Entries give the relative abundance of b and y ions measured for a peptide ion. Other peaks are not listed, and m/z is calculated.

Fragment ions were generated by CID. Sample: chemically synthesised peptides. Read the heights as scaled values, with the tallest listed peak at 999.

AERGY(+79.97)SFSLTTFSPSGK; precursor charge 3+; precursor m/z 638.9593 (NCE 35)
201.087/40 [b2] 329.123/20 [b5 2+] 357.188/40 [b3] 362.187/40 [y7 2+]
372.639/30 [b6 2+] 388.219/320 [y4] 412.711/130 [y8 2+] 414.210/100 [b4]
446.173/60 [b7 2+] 469.253/80 [y9 2+] 475.251/400 [y5] 489.689/110 [b8 2+]
512.769/70 [y10 2+] 546.232/579 [b9 2+] 586.303/60 [y11 2+] 596.755/420 [b10 2+]
622.320/999 [y6] 629.819/889 [y12 2+] 647.279/90 [b11 2+] 657.239/90 [b5]
720.813/160 [b12 2+] 723.367/529 [y7] 744.271/70 [b6] 751.334/80 [y13 2+]
764.329/390 [b13 2+] 779.845/60 [y14 2+] 812.856/40 [b14 2+] 824.415/450 [y8]
856.372/120 [b15 2+] 857.895/80 [y15 2+] 884.883/80 [b16 2+] 891.340/110 [b7]
922.417/30 [y16 2+] 937.499/40 [y9] 978.372/100 [b8] 1024.531/20 [y10]
1091.456/100 [b9] 1192.503/20 [b10]

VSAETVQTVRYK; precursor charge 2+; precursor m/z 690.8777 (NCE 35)
258.145/20 [b3] 310.176/110 [y2] 387.187/60 [b4] 397.730/20 [y6 2+]
447.264/30 [y7 2+] 466.277/340 [y3] 488.235/100 [b5] 497.788/170 [y8 2+]
536.293/30 [b10 2+] 562.309/200 [y9 2+] 565.346/320 [y4] 587.304/80 [b6]
597.828/639 [y10 2+] 617.825/30 [b11 2+] 641.344/480 [y11 2+] 666.393/549 [y5]
715.362/30 [b7] 794.452/999 [y6] 816.410/30 [b8] 893.520/460 [y7]
915.478/10 [b9] 994.568/470 [y8] 1071.579/300 [b10] 1123.611/120 [y9]
1194.648/90 [y10] 1234.643/140 [b11] 1281.680/20 [y11]

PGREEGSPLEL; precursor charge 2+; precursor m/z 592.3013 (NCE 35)
261.145/20 [y2] 311.183/10 [b3] 405.691/60 [b8 2+] 440.225/30 [b4]
462.233/150 [b9 2+] 471.281/140 [y4] 526.754/999 [b10 2+] 569.268/70 [b5]
626.289/30 [b6] 713.321/210 [b7] 923.458/190 [b9] 1052.501/30 [b10]

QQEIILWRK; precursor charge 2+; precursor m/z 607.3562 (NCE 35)
257.124/100 [b2] 303.214/250 [y2] 386.167/100 [b3] 414.776/150 [y6 2+]
479.298/100 [y7 2+] 489.293/400 [y3] 499.251/50 [b4] 534.303/999 [b8 2+]
543.327/150 [y8 2+] 602.377/350 [y4] 715.461/699 [y5] 725.419/50 [b6]
828.545/300 [y6] 911.499/100 [b7] 957.588/500 [y7] 1067.600/100 [b8]

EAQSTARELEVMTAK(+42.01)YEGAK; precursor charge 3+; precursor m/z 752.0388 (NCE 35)
218.150/20 [y2] 275.171/160 [y3] 284.142/80 [y5 2+] 329.146/30 [b3]
369.195/50 [y6 2+] 404.214/240 [y4] 404.714/50 [y7 2+] 416.178/20 [b4]
437.207/20 [b8 2+] 455.237/180 [y8 2+] 493.749/90 [b9 2+] 517.225/90 [b5]
520.758/220 [y9 2+] 558.270/300 [b10 2+] 567.277/639 [y5] 570.292/170 [y10 2+]
588.262/30 [b6] 607.804/819 [b11 2+] 634.813/190 [y11 2+] 673.324/569 [b12 2+]
691.355/160 [y12 2+] 723.848/869 [b13 2+] 737.383/959 [y6] 744.363/400 [b7]
755.877/20 [y13 2+] 759.367/30 [b14 2+] 808.420/579 [y7] 833.927/30 [y14 2+]
844.420/669 [b15 2+] 869.446/120 [y15 2+] 873.406/90 [b8] 909.468/749 [y8]
919.969/100 [y16 2+] 925.951/410 [b16 2+] 963.485/170 [y17 2+] 986.490/130 [b9]
990.473/789 [b17 2+] 1018.983/380 [b18 2+] 1027.515/110 [y18 2+] 1040.508/420 [y9]
1054.502/999 [b19 2+] 1063.033/260 [y19 2+] 1115.533/200 [b10] 1139.577/80 [y10]
1214.601/290 [b11] 1268.619/40 [y11] 1345.642/110 [b12] 1446.689/20 [b13]
1517.726/40 [b14]

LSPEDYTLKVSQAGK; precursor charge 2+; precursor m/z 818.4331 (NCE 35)
490.262/50 [y5] 524.271/10 [b9 2+] 547.814/10 [y10 2+] 589.330/60 [y6]
605.327/40 [y11 2+] 717.425/70 [y7] 718.375/999 [y13 2+] 745.380/10 [b14 2+]
761.891/110 [y14 2+] 830.509/30 [y8] 919.441/20 [b8] 931.557/70 [y9]
1094.620/80 [y10] 1146.604/40 [b10] 1209.647/40 [y11] 1233.636/10 [b11]
1432.732/10 [b13] 1435.743/20 [y13]

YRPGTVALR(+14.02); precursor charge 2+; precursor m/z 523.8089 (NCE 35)
189.135/80 [y1] 302.219/10 [y2] 320.172/300 [b2] 364.227/70 [y7 2+]
373.256/40 [y3] 429.745/20 [b8 2+] 442.277/30 [y8 2+] 472.324/20 [y4]
573.372/20 [y5] 630.393/30 [y6] 674.362/20 [b6] 727.446/999 [y7]
745.399/70 [b7] 858.483/190 [b8]

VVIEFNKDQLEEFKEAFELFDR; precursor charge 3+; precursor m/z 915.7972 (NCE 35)
312.228/38 [b3] 437.214/96 [y3] 441.271/58 [b4] 473.256/19 [b8 2+]
513.748/19 [y8 2+] 550.298/231 [y4] 577.796/58 [y9 2+] 588.339/58 [b5]
593.827/19 [b10 2+] 651.330/173 [y10 2+] 658.348/38 [b11 2+] 679.341/192 [y5]
702.382/77 [b6] 715.851/96 [y11 2+] 722.870/58 [b12 2+] 780.372/58 [y12 2+]
796.404/58 [b13 2+] 826.409/538 [y6] 830.477/96 [b7] 836.914/115 [y13 2+]
860.451/38 [b14 2+] 897.446/692 [y7] 900.944/192 [y14 2+] 924.973/77 [b15 2+]
945.504/192 [b8] 958.457/346 [y15 2+] 960.491/154 [b16 2+] 1022.505/269 [y16 2+]
1026.489/999 [y8] 1034.025/38 [b17 2+] 1073.563/134 [b9] 1079.526/461 [y17 2+]
1098.547/96 [b18 2+] 1153.060/845 [y18 2+] 1154.584/768 [y9] 1186.647/134 [b10]
1217.582/692 [y19 2+] 1228.623/77 [b20 2+] 1274.124/864 [y20 2+] 1286.136/365 [b21 2+]
1301.652/115 [y10] 1315.689/134 [b11] 1323.658/38 [y21 2+] 1430.695/77 [y11]
1444.732/231 [b12] 1559.738/38 [y12] 1591.800/96 [b13] 1800.880/19 [y14]

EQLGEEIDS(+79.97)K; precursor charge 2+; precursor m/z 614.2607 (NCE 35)
258.108/130 [b2] 314.111/120 [y2] 336.136/40 [y5 2+] 371.193/110 [b3]
400.657/40 [y6 2+] 428.214/80 [b4] 429.138/410 [y3] 485.710/609 [y8 2+]
542.222/519 [y4] 549.739/170 [y9 2+] 557.257/849 [b5] 671.265/529 [y5]
686.299/20 [b6] 799.383/40 [b7] 800.307/120 [y6] 857.329/999 [y7]
914.410/50 [b8] 970.413/460 [y8] 1081.409/10 [b9] 1098.471/20 [y9]

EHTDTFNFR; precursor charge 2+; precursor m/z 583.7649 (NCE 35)
267.109/285 [b2] 322.187/107 [y2] 368.156/36 [b3] 436.230/143 [y3]
483.183/36 [b4] 519.244/214 [y8 2+] 684.346/321 [y5] 799.373/428 [y6]
900.421/999 [y7]

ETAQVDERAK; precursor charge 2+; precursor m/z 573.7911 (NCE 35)
374.251/240 [y3] 423.227/160 [y7 2+] 430.193/120 [b4] 458.746/639 [y8 2+]
500.738/480 [b9 2+] 503.294/999 [y4] 509.270/639 [y9 2+] 529.262/160 [b5]
618.321/639 [y5] 644.289/200 [b6] 717.389/799 [y6] 845.448/280 [y7]
916.485/80 [y8] 929.432/80 [b8] 1000.469/240 [b9] 1017.532/80 [y9]

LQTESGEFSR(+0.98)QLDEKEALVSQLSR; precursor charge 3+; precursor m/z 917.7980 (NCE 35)
343.198/20 [b3] 375.235/20 [y3] 472.240/20 [b4] 503.294/90 [y4]
559.272/10 [b5] 565.830/20 [y10 2+] 590.326/170 [y5] 630.351/100 [y11 2+]
687.865/30 [y12 2+] 689.394/140 [y6] 744.407/60 [y13 2+] 745.336/20 [b7]
802.478/90 [y7] 808.436/70 [y14 2+] 811.371/20 [b14 2+] 873.515/60 [y8]
875.418/40 [b15 2+] 886.979/40 [y15 2+] 892.405/40 [b8] 930.495/50 [y16 2+]
939.939/20 [b16 2+] 975.458/20 [b17 2+] 979.437/10 [b9] 1002.558/50 [y9]
1004.029/40 [y17 2+] 1032.000/80 [b18 2+] 1068.550/50 [y18 2+] 1081.534/100 [b19 2+]
1097.061/160 [y19 2+] 1125.050/90 [b20 2+] 1136.522/10 [b10] 1140.577/280 [y20 2+]
1189.079/20 [b21 2+] 1205.098/210 [y21 2+] 1245.622/50 [b22 2+] 1255.622/999 [y22 2+]
1259.695/30 [y11] 1264.580/10 [b11] 1289.138/10 [b23 2+] 1377.664/20 [b12]
1492.691/20 [b13]